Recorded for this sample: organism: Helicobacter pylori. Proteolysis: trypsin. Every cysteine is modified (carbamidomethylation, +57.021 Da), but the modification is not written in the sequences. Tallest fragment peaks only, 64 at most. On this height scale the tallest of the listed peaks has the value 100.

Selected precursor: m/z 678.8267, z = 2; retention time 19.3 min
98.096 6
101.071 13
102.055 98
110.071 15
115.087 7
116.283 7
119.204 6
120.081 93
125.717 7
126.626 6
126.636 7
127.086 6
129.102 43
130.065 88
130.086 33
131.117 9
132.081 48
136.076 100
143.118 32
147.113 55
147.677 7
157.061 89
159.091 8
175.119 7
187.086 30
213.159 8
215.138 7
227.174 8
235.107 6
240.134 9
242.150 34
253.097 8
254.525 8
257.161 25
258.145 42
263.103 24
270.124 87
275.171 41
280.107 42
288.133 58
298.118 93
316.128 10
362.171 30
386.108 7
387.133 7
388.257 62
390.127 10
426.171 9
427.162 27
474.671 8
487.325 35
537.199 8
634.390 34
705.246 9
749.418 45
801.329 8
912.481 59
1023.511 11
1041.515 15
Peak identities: y1 +K = 147.113; y2 +Q = 275.171; y3 +L = 388.257; y4 +V = 487.325; y5 +F = 634.390; y6 +D = 749.418; y7 +Y = 912.481; y8 +E = 1041.515; b2 +EW = 316.128; y1-H2O = 129.102; y1-NH3 = 130.086; y2-H2O = 257.161; y2-NH3 = 258.145; y8-H2O = 1023.511; b2-H2O = 298.118; b3-H2O = 427.162; b5-H2O = 705.246; a1 = 102.055; a2 = 288.133; internal VL = 213.159; internal DF-CO = 235.107; internal LQ = 242.150; internal DF = 263.103; internal DFV = 362.171; internal YDF = 426.171; imm Q = 101.071; imm F = 120.081; imm Y = 136.076; imm W = 159.091
Leading candidate: EWEYDFVLQK
Match confidence: 0.99
Chemical formula: C65H89N13O19; Bond coverage: 8 of 9; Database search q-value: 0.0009; Observed mass: 1355.639 Da; Order taken from the database: E1-W2